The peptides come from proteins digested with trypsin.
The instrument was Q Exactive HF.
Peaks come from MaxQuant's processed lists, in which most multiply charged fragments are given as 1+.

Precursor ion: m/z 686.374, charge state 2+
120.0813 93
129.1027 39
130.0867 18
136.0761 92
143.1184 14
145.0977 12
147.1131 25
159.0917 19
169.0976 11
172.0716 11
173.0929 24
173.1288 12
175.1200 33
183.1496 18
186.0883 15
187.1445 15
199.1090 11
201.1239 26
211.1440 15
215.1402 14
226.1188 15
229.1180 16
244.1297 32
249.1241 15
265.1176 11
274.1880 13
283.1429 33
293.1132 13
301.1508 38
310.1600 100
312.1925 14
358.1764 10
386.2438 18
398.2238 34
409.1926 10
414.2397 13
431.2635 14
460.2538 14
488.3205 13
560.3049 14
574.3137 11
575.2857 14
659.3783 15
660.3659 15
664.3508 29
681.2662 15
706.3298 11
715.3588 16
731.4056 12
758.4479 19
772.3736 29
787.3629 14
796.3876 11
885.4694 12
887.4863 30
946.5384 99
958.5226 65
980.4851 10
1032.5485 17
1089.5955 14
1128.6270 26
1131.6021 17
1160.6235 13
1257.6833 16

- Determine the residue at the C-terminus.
  K (lysine).

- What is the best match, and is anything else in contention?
  SGVGIAEVVENGLK (0.99)

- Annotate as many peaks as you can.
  {"y1-H2O": 129.1027, "y1-NH3": 130.0867, "y1": 147.1131, "b3-H2O": 226.1188, "b3": 244.1297, "b4-H2O": 283.1429, "b4": 301.1508, "a5": 386.2438, "b5": 414.2397, "y4": 431.2635, "y5": 560.3049, "y6": 659.3783, "y7": 758.4479, "y8": 887.4863, "y9": 958.5226, "y11": 1128.6270}

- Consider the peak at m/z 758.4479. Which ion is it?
  m/z 758.4479 is due to y7, that is, the last 7 residues (VVENGLK), charge 1+.

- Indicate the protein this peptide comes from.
  FAD/NAD(P)-binding domain-containing protein (SMACR_05687, A0A8S8ZW16), residues 555 to 568.

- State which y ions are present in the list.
  y1, y4, y5, y6, y7, y8, y9 and y11.